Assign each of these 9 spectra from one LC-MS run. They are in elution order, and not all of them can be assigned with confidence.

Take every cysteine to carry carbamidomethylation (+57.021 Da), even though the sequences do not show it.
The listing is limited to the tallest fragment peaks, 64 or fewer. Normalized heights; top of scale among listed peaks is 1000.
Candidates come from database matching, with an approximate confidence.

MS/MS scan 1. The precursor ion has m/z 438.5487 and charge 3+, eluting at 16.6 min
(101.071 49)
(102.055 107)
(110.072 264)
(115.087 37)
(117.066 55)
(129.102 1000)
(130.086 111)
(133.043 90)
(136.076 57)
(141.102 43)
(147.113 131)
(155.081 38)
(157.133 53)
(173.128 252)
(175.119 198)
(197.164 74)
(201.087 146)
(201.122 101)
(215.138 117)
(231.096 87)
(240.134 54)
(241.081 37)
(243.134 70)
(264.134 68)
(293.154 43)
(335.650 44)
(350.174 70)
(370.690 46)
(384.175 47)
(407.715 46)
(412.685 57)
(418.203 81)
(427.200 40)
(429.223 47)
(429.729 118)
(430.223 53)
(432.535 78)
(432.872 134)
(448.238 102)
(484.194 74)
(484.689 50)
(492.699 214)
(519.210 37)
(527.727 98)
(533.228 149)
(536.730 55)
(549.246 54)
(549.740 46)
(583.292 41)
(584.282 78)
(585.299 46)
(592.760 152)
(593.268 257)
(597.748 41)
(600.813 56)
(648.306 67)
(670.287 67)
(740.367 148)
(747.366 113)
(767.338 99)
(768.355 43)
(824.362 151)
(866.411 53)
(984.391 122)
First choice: unassigned

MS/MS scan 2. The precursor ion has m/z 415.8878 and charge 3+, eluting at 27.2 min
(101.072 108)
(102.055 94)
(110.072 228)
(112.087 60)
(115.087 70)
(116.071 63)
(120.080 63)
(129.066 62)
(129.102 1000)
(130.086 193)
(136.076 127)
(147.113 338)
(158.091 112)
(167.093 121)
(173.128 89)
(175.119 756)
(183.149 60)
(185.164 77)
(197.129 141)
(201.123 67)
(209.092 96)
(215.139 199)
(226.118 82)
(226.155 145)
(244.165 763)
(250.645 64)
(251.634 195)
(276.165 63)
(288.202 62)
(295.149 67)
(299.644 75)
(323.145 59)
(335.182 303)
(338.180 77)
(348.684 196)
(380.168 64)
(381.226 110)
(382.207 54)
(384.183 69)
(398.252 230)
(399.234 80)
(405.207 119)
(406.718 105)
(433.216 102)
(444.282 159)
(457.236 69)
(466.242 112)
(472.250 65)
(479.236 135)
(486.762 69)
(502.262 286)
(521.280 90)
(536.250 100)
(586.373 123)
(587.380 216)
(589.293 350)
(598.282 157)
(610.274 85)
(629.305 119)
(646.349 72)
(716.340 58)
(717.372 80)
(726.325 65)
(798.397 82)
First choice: not identified

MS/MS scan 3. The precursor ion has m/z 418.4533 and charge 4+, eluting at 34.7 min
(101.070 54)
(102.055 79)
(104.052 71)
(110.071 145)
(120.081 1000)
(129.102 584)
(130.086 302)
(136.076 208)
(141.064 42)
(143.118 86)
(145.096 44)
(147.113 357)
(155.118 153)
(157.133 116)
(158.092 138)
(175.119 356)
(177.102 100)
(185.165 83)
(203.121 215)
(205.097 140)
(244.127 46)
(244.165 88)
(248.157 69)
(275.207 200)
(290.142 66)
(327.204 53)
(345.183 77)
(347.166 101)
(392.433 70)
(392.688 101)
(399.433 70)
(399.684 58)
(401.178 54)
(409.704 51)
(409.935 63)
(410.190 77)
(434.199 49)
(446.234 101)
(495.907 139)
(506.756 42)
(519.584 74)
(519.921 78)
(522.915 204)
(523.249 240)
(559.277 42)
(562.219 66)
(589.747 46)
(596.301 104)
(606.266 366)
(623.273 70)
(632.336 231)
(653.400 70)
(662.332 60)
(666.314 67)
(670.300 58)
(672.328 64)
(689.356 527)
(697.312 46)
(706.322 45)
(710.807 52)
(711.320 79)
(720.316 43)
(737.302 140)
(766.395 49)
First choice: unidentified

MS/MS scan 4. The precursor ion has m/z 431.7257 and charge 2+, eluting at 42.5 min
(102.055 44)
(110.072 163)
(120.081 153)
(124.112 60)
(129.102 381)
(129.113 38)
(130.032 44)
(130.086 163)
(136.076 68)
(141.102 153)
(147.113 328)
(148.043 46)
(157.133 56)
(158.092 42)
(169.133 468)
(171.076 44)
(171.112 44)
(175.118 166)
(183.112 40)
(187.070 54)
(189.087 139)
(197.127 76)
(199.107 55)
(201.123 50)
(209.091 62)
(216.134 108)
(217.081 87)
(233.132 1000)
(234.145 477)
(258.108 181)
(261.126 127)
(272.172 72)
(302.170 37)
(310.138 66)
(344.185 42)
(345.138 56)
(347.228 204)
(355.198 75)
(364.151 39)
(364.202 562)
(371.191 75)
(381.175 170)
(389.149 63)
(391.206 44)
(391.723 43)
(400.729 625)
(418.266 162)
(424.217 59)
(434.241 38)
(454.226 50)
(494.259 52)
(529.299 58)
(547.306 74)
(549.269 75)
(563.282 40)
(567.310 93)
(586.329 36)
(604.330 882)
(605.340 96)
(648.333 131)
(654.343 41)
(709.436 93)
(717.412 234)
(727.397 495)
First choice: not identified

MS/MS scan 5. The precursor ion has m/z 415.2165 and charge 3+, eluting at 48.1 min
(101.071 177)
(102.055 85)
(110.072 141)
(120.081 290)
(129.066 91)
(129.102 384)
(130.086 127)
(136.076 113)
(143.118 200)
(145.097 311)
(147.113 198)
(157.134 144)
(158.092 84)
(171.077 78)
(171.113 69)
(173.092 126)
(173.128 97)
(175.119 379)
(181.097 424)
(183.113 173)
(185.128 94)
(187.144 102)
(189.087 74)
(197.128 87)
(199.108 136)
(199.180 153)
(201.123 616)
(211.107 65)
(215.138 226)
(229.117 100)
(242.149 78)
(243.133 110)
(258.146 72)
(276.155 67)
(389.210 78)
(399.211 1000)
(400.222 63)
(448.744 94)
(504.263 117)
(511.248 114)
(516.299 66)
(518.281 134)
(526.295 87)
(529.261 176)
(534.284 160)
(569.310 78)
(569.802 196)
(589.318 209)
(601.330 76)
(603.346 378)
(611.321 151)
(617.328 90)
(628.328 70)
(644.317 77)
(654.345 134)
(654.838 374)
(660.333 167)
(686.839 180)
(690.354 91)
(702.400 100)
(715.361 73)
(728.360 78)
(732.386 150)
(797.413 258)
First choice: unidentified

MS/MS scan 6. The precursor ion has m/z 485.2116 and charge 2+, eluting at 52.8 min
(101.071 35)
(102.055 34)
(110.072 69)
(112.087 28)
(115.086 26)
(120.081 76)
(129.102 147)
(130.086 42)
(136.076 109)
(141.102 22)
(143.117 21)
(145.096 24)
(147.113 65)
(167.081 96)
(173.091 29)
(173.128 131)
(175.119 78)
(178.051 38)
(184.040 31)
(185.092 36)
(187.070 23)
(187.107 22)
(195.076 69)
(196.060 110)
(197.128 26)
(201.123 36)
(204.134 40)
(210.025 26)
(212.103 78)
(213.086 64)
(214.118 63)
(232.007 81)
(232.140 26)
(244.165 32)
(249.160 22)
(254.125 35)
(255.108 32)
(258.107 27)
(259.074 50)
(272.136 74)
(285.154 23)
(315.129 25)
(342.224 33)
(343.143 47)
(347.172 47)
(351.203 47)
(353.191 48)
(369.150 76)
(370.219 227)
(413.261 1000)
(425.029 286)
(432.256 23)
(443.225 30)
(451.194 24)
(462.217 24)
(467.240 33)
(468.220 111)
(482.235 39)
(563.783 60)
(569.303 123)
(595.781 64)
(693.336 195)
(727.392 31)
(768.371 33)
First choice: EM[+15.9949]PNMFGK
Est. probability: 90%
Protein's organism: Mus musculus
Ion assignments:
(101.071 35) [?]
(102.055 34) [a1]
(110.072 69) [?]
(112.087 28) [?]
(115.086 26) [?]
(120.081 76) [immonium F]
(129.102 147) [y1-H2O]
(130.086 42) [y1-NH3]
(136.076 109) [?]
(141.102 22) [?]
(143.117 21) [?]
(145.096 24) [?]
(147.113 65) [y1]
(167.081 96) [?]
(173.091 29) [?]
(173.128 131) [?]
(175.119 78) [?]
(178.051 38) [?]
(184.040 31) [?]
(185.092 36) [?]
(187.070 23) [?]
(187.107 22) [y2-NH3]
(195.076 69) [?]
(196.060 110) [?]
(197.128 26) [?]
(201.123 36) [?]
(204.134 40) [y2]
(210.025 26) [?]
(212.103 78) [?]
(213.086 64) [b2-CH4SO]
(214.118 63) [?]
(232.007 81) [?]
(232.140 26) [?]
(244.165 32) [?]
(249.160 22) [?]
(254.125 35) [?]
(255.108 32) [?]
(258.107 27) [?]
(259.074 50) [b2-H2O]
(272.136 74) [?]
(285.154 23) [?]
(315.129 25) [?]
(342.224 33) [?]
(343.143 47) [?]
(347.172 47) [y6++]
(351.203 47) [y3]
(353.191 48) [?]
(369.150 76) [?]
(370.219 227) [?]
(413.261 1000) [?]
(425.029 286) [?]
(432.256 23) [?]
(443.225 30) [?]
(451.194 24) [?]
(462.217 24) [?]
(467.240 33) [?]
(468.220 111) [?]
(482.235 39) [?]
(563.783 60) [?]
(569.303 123) [?]
(595.781 64) [?]
(693.336 195) [y6]
(727.392 31) [?]
(768.371 33) [?]

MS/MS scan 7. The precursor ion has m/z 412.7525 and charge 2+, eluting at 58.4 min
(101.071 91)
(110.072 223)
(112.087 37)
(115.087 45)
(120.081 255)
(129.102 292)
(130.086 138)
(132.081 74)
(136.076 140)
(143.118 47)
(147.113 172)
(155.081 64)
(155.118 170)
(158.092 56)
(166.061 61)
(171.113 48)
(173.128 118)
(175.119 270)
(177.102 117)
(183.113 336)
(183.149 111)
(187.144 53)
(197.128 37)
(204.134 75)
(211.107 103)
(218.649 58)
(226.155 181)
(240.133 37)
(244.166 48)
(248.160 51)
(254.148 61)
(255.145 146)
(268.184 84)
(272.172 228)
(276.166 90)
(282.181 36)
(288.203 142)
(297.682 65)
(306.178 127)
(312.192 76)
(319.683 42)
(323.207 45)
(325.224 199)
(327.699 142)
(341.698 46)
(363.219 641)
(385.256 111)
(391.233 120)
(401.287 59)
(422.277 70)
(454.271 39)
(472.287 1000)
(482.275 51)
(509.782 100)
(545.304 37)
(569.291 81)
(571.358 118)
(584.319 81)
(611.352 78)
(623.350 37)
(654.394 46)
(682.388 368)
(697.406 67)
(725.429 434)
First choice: no reliable match

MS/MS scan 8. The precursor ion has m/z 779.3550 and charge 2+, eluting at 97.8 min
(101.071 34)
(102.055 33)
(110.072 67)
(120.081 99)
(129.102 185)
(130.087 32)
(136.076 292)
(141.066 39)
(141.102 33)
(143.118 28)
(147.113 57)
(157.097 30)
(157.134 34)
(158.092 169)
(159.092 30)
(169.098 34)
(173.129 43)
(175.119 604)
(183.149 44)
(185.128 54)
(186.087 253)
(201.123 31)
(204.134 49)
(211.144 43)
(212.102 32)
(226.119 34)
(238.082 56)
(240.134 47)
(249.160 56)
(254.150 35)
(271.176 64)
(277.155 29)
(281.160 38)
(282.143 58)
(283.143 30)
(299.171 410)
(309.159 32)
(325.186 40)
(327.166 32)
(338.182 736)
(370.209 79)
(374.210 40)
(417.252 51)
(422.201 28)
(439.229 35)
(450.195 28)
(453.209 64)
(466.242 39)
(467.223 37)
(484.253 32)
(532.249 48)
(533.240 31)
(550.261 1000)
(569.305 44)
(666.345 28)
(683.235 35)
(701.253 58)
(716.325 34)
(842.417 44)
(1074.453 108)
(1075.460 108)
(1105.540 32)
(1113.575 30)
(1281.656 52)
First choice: none found

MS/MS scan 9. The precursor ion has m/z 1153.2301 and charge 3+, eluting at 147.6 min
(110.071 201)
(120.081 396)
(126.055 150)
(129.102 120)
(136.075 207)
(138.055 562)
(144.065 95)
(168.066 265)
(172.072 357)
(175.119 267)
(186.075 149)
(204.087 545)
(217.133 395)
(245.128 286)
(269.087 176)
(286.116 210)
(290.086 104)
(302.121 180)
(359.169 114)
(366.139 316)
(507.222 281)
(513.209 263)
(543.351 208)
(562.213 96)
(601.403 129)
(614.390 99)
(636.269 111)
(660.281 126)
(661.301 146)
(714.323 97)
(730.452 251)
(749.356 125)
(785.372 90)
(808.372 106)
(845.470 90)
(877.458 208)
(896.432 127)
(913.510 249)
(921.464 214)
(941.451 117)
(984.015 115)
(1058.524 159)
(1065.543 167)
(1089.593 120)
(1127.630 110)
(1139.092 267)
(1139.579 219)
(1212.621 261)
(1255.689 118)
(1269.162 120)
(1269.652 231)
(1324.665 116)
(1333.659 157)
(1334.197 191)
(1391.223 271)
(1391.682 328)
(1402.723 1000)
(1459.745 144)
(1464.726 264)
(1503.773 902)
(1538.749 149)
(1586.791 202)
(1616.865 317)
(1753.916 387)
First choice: GNNPFFDELFFYNVHITPSELMDEIISIR
Est. probability: 99%
Protein's organism: Mus musculus
Ion assignments:
(110.071 201) [immonium H]
(120.081 396) [immonium F]
(126.055 150) [?]
(129.102 120) [?]
(136.075 207) [immonium Y]
(138.055 562) [?]
(144.065 95) [?]
(168.066 265) [?]
(172.072 357) [b2]
(175.119 267) [y1]
(186.075 149) [?]
(204.087 545) [?]
(217.133 395) [int(PF-CO)]
(245.128 286) [int(PF)]
(269.087 176) [b3-NH3]
(286.116 210) [b3]
(290.086 104) [?]
(302.121 180) [?]
(359.169 114) [int(NPF)]
(366.139 316) [b4-NH3]
(507.222 281) [int(PFFD)]
(513.209 263) [b5-NH3]
(543.351 208) [?]
(562.213 96) [?]
(601.403 129) [y5]
(614.390 99) [?]
(636.269 111) [int(PFFDE)]
(660.281 126) [b6-NH3]
(661.301 146) [?]
(714.323 97) [?]
(730.452 251) [y6]
(749.356 125) [int(PFFDEL)]
(785.372 90) [?]
(808.372 106) [?]
(845.470 90) [y7]
(877.458 208) [y15++]
(896.432 127) [?]
(913.510 249) [?]
(921.464 214) [?]
(941.451 117) [?]
(984.015 115) [y17++]
(1058.524 159) [?]
(1065.543 167) [y18++]
(1089.593 120) [y9]
(1127.630 110) [?]
(1139.092 267) [y19++]
(1139.579 219) [?]
(1212.621 261) [y20++]
(1255.689 118) [?]
(1269.162 120) [y21++]
(1269.652 231) [?]
(1324.665 116) [y22-H2O++]
(1333.659 157) [y22++]
(1334.197 191) [?]
(1391.223 271) [?]
(1391.682 328) [?]
(1402.723 1000) [y12]
(1459.745 144) [?]
(1464.726 264) [y24++]
(1503.773 902) [y13]
(1538.749 149) [?]
(1586.791 202) [y26++]
(1616.865 317) [y14]
(1753.916 387) [y15]

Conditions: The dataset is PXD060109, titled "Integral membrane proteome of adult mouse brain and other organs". Sample source (organism): Mus musculus. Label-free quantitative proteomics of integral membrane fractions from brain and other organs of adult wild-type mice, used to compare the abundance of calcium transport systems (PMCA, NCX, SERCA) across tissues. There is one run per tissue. Experimental condition: genotype: wild type; material: lung; extract: integral membrane fraction (carbonate-extracted); time: adult. Protease for the digest: trypsin.